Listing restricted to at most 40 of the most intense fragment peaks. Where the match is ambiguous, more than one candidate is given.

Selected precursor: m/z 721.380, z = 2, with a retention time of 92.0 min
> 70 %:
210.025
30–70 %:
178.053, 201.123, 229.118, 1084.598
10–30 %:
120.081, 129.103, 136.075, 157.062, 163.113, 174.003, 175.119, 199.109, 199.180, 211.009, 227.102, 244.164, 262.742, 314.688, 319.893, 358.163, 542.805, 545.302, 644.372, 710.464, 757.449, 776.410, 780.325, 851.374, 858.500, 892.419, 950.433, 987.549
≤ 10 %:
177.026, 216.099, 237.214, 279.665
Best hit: VEEPETLVELQR - confident
Calculated mass: 1440.7460 Da
Explained intensity: 45%
Bond coverage: 8 of 11
Neutral mass: 1440.745 Da
Order not shown by the fragments: V1-E2, E9-Q11
What each peak is: 175.12 = y1; 545.30 = y4; 644.37 = y5; 757.45 = y6; 858.50 = y7; 987.55 = y8; 1084.60 = y9; 542.81 = y9²⁺; 229.12 = b2; 358.16 = b3; 201.12 = a2; 199.11 = internal EP-CO; 227.10 = internal EP

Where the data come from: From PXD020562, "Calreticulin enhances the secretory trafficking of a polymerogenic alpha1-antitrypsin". Origin (species): Homo sapiens. The sample: strain: Huh7.5; material: hepatoma cells; treatment: transfected with eYFP-ATZ; extract: GFP-Trap pull-down of eYFP-ATZ. Peptides were produced with trypsin as the protease. How were the ions fragmented? By HCD.